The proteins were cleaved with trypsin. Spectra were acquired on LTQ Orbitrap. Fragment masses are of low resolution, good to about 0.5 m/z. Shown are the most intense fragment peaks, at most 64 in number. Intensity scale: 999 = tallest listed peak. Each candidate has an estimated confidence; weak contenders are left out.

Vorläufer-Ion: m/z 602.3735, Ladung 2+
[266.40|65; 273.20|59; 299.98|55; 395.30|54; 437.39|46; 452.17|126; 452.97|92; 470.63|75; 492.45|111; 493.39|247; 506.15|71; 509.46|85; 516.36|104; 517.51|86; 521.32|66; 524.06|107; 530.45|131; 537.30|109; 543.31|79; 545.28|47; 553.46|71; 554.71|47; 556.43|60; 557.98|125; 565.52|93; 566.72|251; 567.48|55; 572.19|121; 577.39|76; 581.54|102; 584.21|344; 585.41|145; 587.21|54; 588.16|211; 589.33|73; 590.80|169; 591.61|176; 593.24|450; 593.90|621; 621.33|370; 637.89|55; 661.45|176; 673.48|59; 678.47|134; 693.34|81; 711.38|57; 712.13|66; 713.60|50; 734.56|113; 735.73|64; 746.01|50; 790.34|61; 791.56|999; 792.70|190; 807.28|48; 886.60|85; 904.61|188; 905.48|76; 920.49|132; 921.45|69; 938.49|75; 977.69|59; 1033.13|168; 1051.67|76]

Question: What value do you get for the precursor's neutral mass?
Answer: Applying (m/z − 1.00728) × 2 yields 1202.732 Da.

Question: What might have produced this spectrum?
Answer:
  EGLLGLQNLLK(+6) | 99%

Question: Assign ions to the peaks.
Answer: 791.56 y7+ | 593.24 prec-H2O++ | 621.33 y5+ | 493.39 y4+ | 792.70 y7+ M+1 | 904.61 y8+ | 920.49 b9-H2O+ | 734.56 y6+ | 886.60 y8-H2O+ | 509.46 y9++ | 693.34 b7-H2O+ | 905.48 y8+ M+1 | 1051.67 b10+ | 938.49 b9+ | 266.40 y2+ | 735.73 y6+ M+1 | 711.38 b7+ | 395.30 b4-H2O+

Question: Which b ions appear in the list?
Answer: b7, b9 and b10.

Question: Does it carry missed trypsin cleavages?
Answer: No site was missed.

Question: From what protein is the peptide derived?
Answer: CLIP-associating protein 1 (Clasp1, Q80TV8), residues 871 to 881; number of other genes with the same peptide: 1.